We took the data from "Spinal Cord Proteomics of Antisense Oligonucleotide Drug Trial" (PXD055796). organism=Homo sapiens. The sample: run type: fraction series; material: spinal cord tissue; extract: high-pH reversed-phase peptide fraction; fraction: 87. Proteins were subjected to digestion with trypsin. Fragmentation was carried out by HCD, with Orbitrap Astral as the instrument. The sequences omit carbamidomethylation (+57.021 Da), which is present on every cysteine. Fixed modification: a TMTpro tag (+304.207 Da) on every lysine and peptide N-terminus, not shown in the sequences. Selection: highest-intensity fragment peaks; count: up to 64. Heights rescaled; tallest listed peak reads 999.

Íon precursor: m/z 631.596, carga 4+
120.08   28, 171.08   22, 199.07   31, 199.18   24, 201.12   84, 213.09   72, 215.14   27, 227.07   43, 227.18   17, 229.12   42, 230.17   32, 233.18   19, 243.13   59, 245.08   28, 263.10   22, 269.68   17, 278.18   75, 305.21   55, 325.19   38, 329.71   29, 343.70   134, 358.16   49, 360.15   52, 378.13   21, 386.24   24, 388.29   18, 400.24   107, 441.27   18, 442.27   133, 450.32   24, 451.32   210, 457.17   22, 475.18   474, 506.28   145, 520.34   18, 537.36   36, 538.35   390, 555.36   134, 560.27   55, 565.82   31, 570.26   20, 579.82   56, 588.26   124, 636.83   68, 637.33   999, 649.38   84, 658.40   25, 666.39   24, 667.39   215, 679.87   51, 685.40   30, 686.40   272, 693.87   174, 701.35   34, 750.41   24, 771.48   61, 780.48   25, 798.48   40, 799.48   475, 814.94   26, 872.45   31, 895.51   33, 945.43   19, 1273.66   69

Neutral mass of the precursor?
2522.355 Da, calculated as (m/z − 1.00728) × 4.

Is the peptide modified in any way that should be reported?
No, none.

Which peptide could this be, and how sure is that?
HLMLPDFDLLEDIESK
Assignment confidence: near certain
Other contenders: none

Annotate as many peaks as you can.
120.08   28 Imm-F, 171.08   22 ?, 199.07   31 ?, 199.18   24 internal LL-CO, 201.12   84 internal DL-CO, 213.09   72 internal PD, 215.14   27 internal LE-CO, 227.07   43 internal ED-H2O, 227.18   17 internal LL, 229.12   42 internal DL, 230.17   32 ?, 233.18   19 ?, 243.13   59 internal LE, 245.08   28 internal ED, 263.10   22 internal DF, 269.68   17 y2 2+, 278.18   75 b2 2+, 305.21   55 whole tag, 325.19   38 y3-H2O 2+, 329.71   29 ?, 343.70   134 b3 2+, 358.16   49 internal LED, 360.15   52 internal PDF, 378.13   21 internal DFD, 386.24   24 ?, 388.29   18 ?, 400.24   107 b4 2+, 441.27   18 ?, 442.27   133 b1, 450.32   24 ?, 451.32   210 y1, 457.17   22 ?, 475.18   474 internal PDFD, 506.28   145 b6 2+, 520.34   18 y2-H2O, 537.36   36 ?, 538.35   390 y2, 555.36   134 b2, 560.27   55 ?, 565.82   31 ?, 570.26   20 ?, 579.82   56 b7 2+, 588.26   124 internal PDFDL, 636.83   68 ?, 637.33   999 b8 2+, 649.38   84 y3-H2O, 658.40   25 a3, 666.39   24 ?, 667.39   215 y3, 679.87   51 ?, 685.40   30 ?, 686.40   272 b3, 693.87   174 b9 2+, 701.35   34 internal PDFDLL, 750.41   24 b10 2+, 771.48   61 a4, 780.48   25 y4, 798.48   40 ?, 799.48   475 b4, 814.94   26 b11 2+, 872.45   31 b12 2+, 895.51   33 y5, 945.43   19 ?, 1273.66   69 b8